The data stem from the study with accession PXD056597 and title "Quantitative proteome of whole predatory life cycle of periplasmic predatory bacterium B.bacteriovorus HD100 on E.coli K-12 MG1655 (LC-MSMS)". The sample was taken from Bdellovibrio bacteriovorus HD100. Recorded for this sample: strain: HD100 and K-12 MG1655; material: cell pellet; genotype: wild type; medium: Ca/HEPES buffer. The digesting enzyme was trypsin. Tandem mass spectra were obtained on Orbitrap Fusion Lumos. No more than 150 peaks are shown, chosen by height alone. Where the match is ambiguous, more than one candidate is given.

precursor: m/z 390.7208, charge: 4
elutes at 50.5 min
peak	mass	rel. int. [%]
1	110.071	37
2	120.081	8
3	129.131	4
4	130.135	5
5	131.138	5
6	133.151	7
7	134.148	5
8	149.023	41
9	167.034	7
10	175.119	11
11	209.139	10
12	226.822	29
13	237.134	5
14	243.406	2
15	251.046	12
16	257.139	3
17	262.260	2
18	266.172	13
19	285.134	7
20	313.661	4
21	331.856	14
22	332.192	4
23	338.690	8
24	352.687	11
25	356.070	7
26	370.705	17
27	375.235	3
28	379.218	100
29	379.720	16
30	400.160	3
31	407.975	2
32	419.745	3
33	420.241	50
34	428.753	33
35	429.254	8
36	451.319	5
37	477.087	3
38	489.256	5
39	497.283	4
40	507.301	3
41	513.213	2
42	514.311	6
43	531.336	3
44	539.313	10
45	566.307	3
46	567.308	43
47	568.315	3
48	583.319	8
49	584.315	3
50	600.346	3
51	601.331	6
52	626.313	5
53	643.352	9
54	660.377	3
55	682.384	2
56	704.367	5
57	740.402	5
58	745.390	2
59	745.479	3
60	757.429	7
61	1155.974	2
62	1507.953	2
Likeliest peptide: (tmtpro)-DFHVPESLRR (99%)
Mods: a TMTpro tag on the N-terminus
Theoretical neutral mass: 1558.8541 Da
Mass error: +0.0 ppm
Intensity explained: 74%
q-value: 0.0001
Residues the ladder does not order: S7-R9
Assigned peaks: 110.07 immonium H; 120.08 immonium F; 129.13 reporter ion; 130.14 reporter ion; 131.14 reporter ion; 133.15 reporter ion; 134.15 reporter ion; 175.12 y1; 209.14 int. HV-28; 237.13 int. HV; 257.14 int. FH-28; 266.17 y4^2; 285.13 int. FH; 331.86 y8^3; 332.19 y8^3 13C; 352.69 b3^2; 370.71 y6-17^2; 379.22 y6^2; 379.72 y6^2 13C; 419.75 y7-18^2; 420.24 b1; 428.75 y7^2; 429.25 y7^2 13C; 497.28 y8^2; 514.31 y4-17; 531.34 y4; 539.31 a2; 567.31 b2; 568.32 b2 13C; 583.32 int. PESLR; 643.35 y5-17; 660.38 y5; 704.37 b3; 740.40 y6-17; 757.43 y6